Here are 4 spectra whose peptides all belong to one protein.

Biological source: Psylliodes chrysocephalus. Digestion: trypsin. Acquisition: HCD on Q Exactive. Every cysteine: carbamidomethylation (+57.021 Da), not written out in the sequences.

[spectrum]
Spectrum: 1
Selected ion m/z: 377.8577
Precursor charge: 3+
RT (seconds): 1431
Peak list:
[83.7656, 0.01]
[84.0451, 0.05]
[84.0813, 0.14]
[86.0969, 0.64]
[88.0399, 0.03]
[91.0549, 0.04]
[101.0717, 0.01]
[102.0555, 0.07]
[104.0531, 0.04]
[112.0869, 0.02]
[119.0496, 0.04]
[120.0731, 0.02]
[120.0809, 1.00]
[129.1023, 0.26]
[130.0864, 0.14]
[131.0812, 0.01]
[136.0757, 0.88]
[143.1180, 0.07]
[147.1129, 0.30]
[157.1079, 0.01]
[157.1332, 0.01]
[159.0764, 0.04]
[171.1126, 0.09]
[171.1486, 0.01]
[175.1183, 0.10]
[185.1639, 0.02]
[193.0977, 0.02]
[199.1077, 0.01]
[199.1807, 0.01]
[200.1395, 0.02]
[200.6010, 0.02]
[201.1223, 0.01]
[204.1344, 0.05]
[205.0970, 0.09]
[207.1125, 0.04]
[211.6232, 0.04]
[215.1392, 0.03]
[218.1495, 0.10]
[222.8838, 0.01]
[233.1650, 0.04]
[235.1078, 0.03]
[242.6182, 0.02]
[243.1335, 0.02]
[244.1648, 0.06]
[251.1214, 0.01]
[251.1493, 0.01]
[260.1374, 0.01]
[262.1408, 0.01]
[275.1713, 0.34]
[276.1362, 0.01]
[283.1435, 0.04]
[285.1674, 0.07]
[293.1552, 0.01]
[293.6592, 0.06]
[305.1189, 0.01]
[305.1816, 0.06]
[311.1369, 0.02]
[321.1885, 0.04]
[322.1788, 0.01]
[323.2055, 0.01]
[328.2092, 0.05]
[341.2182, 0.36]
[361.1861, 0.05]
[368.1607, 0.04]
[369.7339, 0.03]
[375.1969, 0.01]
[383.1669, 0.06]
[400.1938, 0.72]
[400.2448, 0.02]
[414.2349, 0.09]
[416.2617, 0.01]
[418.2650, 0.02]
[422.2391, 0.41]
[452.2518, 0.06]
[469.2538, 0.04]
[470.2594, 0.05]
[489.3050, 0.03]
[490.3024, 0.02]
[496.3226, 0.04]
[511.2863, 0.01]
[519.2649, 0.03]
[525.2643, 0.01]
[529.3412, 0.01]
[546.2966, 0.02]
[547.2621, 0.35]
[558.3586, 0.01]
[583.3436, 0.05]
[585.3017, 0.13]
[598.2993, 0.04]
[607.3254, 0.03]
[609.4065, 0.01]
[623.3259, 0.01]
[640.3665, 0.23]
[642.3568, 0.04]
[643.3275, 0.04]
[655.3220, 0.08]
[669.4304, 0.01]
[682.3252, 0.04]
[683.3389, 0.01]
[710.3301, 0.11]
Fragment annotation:
120.0809: imm(F)
136.0757: imm(Y)
400.1938: b3
422.2391: y4
547.2621: b4
275.1713: y3
147.1129: y1
129.1023: y1-H2O
84.0813: imm(K-NH3)
130.0864: y1-NH3
585.3017: y5
710.3301: b5
218.1495: y2
205.0970: int FG
285.1674: b2
383.1669: b3-NH3
84.0451: imm(Q-NH3)
283.1435: int FY-CO
368.1607: int YFG
211.6232: y4++
519.2649: a4
88.0399: imm(D)
112.0869: imm(R-NH3)
200.1395: y2-H2O
311.1369: int FY
200.6010: b3++
276.1362: int FGA
201.1223: y2-NH3
101.0717: imm(Q)
293.1552: y5++
Call: RQDFYFGAK (confident, 99%)

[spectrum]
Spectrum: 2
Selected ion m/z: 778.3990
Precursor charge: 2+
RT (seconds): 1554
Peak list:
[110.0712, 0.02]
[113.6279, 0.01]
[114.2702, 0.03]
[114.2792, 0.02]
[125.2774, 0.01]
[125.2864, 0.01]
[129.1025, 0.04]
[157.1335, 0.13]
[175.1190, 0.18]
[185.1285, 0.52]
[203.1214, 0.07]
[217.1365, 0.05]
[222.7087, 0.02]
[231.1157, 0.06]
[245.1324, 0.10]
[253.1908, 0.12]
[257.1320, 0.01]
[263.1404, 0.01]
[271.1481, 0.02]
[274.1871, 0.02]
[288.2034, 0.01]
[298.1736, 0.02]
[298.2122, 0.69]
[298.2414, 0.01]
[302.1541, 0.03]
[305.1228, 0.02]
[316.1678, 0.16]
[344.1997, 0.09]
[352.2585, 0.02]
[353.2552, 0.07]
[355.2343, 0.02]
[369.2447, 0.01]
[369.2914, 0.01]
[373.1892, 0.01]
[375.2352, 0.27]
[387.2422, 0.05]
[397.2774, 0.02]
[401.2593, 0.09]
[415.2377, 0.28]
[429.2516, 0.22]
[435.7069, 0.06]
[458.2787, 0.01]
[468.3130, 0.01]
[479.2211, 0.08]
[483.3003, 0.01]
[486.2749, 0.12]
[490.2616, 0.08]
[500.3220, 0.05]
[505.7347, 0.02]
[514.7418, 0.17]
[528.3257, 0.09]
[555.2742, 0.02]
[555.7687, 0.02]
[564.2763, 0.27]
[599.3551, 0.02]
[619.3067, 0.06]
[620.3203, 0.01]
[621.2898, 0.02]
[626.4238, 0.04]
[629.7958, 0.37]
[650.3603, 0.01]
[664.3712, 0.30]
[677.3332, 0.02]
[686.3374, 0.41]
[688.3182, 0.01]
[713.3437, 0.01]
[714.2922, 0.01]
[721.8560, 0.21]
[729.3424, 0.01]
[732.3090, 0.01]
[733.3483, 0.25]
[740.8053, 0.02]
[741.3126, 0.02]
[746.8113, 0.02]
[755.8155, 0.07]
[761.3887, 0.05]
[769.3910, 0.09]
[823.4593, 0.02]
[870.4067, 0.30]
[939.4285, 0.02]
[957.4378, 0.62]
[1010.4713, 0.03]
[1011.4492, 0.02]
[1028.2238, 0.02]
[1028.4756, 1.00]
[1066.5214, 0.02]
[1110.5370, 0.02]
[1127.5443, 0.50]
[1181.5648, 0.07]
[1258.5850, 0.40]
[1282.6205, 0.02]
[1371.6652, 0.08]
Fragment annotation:
1028.4756: y9
298.2122: b3
957.4378: y8
185.1285: b2
1127.5443: y10
686.3374: y12++
1258.5850: y11
629.7958: y11++
870.4067: y7
415.2377: int AIMV
375.2352: y3
564.2763: y10++
733.3483: y6
429.2516: b4
721.8560: y13++
175.1190: y1
514.7418: y9++
316.1678: int AIM
157.1335: a2
245.1324: int IM
528.3257: b5
344.1997: int IMV
769.3910: parent-H2O++
401.2593: a4
1371.6652: y12
490.2616: y4
479.2211: y8++
1181.5648: b11
203.1214: int MV-CO
231.1157: int MV
619.3067: y5
435.7069: y7++
217.1365: int IM-CO
1010.4713: y9-H2O
302.1541: int MVA
1011.4492: y9-NH3
599.3551: b6
505.7347: y9-H2O++
555.2742: y10-H2O++
677.3332: y12-H2O++
110.0712: imm(H)
1282.6205: b12
939.4285: y8-H2O
274.1871: y2
713.3437: y13-NH3++
Call: IAIMVASHNEDTVR (confident, 99%)

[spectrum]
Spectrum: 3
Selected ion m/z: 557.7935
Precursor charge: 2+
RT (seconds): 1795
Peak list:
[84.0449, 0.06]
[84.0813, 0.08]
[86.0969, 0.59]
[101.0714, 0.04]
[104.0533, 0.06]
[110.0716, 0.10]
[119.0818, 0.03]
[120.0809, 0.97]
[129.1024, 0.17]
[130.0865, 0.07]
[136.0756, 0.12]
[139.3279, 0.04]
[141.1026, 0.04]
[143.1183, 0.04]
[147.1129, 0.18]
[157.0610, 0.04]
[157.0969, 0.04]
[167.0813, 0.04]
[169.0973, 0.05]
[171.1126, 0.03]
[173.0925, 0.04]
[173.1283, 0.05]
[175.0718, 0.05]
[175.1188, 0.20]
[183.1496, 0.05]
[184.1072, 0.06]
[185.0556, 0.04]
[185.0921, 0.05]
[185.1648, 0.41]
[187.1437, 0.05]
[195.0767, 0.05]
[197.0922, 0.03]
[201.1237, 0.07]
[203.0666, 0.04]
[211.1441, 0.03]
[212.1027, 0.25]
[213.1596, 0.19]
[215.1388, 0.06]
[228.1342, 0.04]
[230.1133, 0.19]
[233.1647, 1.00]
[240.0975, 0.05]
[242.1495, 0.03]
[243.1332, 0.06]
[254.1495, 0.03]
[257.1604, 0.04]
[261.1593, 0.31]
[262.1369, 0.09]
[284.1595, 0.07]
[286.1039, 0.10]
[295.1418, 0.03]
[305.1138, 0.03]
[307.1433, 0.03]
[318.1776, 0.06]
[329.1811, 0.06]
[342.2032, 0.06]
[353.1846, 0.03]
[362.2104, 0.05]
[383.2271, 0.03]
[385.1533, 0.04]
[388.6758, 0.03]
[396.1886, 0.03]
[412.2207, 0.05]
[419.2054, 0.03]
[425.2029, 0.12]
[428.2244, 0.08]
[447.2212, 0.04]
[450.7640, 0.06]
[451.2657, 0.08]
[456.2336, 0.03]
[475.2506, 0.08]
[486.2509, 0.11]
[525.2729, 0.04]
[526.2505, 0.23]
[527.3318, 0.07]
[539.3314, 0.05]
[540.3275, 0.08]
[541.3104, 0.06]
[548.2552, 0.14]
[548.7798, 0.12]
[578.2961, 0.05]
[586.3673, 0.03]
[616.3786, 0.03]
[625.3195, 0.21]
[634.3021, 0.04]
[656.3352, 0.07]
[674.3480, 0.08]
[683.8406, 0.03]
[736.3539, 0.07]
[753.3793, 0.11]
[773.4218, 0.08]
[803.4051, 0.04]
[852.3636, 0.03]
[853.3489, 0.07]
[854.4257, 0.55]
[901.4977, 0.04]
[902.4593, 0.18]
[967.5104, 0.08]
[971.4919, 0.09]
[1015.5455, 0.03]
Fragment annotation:
233.1647: a2
120.0809: imm(F)
86.0969: imm(L/I)
854.4257: y7
261.1593: b2
212.1027: int TQ-H2O
526.2505: y4
625.3195: y5
230.1133: int TQ
147.1129: y1
129.1024: y1-H2O
425.2029: y3
136.0756: imm(Y)
753.3793: y6
262.1369: y2
84.0813: imm(K-NH3)
967.5104: y8
475.2506: y8-H2O++
736.3539: y6-NH3
130.0865: y1-NH3
201.1237: int VT
84.0449: imm(Q-NH3)
215.1388: int LT
329.1811: int TQV
362.2104: b3
187.1437: int LT-CO
173.1283: int VT-CO
228.1342: int QV
101.0714: imm(Q)
419.2054: y7-NH3++
Call: FLTQVTYDK (confident, 99%)

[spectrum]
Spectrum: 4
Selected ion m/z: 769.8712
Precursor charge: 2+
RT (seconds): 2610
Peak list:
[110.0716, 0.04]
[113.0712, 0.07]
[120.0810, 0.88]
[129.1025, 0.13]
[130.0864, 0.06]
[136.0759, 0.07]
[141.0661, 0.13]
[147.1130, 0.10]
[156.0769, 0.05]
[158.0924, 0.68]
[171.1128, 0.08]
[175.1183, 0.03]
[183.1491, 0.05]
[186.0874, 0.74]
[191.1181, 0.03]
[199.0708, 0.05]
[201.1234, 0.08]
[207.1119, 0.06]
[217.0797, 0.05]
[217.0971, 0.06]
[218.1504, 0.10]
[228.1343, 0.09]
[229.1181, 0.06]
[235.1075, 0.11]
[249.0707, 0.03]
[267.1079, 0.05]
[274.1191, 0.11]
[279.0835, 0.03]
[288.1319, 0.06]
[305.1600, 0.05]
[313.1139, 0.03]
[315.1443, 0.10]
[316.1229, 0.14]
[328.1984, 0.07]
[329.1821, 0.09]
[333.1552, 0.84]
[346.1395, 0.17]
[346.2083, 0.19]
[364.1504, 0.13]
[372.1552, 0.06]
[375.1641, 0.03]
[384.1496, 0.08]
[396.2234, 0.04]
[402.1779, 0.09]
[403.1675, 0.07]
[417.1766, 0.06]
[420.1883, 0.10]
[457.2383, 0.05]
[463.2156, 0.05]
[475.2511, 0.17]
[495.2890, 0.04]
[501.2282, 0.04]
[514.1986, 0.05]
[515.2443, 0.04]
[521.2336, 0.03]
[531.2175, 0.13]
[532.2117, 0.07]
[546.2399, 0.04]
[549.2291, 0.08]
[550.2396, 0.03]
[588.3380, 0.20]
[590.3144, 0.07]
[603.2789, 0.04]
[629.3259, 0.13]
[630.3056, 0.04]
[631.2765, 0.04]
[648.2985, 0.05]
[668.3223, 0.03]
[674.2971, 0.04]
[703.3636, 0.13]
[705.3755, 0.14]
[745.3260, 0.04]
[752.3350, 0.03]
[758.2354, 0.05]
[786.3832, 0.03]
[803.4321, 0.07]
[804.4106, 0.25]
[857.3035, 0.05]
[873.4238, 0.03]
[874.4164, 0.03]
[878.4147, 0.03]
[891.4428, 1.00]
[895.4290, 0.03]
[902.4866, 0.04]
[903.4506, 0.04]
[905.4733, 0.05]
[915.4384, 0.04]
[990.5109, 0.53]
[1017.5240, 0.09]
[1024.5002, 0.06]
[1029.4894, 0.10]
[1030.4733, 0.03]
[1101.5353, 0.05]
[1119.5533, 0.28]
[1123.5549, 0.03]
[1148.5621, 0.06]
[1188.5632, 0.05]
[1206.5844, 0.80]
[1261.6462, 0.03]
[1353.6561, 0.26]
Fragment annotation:
891.4428: y8
120.0810: imm(F)
333.1552: b3
1206.5844: y11
186.0874: b2
158.0924: a2
990.5109: y9
1119.5533: y10
1353.6561: y12
804.4106: y7
588.3380: y5
346.2083: y3
346.1395: int FSE-H2O
475.2511: y4
129.1025: y1-H2O
703.3636: y6
531.2175: b5-H2O
364.1504: int FSE
235.1075: int FS
315.1443: b3-H2O
218.1504: y2
147.1130: y1
420.1883: b4
329.1821: y3-NH3
402.1779: b4-H2O
549.2291: b5
201.1234: y2-NH3
328.1984: y3-H2O
207.1119: int FS-CO
217.0971: int FS-H2O
130.0864: y1-NH3
229.1181: int EV
457.2383: y4-H2O
463.2156: int FSEV
648.2985: b6
1101.5353: y10-H2O
305.1600: a3
631.2765: b6-NH3
668.3223: y12-H2O++
521.2336: a5
873.4238: y8-H2O
874.4164: y8-NH3
Call: NAFSEVSTDLEQAK (confident, 99%)

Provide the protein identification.
Proline dehydrogenase (PSYICH_LOCUS14308, A0A9P0D8L2).

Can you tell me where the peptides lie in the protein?
FLTQVTYDK (313-321), NAFSEVSTDLEQAK (431-444), RQDFYFGAK (445-453), IAIMVASHNEDTVR (510-523).

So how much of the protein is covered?
The coverage comes to 46 of 625 residues, or 7%.